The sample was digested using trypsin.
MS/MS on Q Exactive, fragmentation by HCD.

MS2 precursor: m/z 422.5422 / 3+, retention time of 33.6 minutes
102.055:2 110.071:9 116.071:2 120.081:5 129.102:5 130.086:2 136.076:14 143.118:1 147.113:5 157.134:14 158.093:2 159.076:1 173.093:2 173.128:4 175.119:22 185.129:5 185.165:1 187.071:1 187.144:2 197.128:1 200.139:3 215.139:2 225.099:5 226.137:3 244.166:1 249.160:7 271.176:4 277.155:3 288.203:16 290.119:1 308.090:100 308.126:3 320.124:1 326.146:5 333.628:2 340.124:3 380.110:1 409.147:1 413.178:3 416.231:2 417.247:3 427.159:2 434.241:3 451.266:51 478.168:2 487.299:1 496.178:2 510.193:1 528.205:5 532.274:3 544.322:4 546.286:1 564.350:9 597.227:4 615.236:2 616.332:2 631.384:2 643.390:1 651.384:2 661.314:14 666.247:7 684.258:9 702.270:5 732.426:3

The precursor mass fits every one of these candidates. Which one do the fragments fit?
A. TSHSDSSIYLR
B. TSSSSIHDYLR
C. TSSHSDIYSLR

A, i.e. TSHSDSSIYLR. Matches among the b and y ions: 12 for A, 4 for B and 6 for C.

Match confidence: firm, 99%
Peak identities: [(451.266, "y3"), (175.119, "y1"), (288.203, "y2"), (136.076, "immonium Y"), (110.071, "immonium H"), (684.258, "b7-H2O"), (564.350, "y4"), (249.160, "IY-CO internal"), (528.205, "b5"), (225.099, "SH internal"), (702.270, "b7"), (326.146, "b3"), (271.176, "y2-NH3"), (597.227, "b6-H2O"), (277.155, "IY internal"), (340.124, "HSD internal"), (308.126, "b6²⁺"), (413.178, "b4"), (226.137, "y3²⁺"), (434.241, "y3-NH3"), (615.236, "b6"), (158.093, "y1-NH3"), (427.159, "SHSD internal"), (651.384, "y5"), (510.193, "b5-H2O")]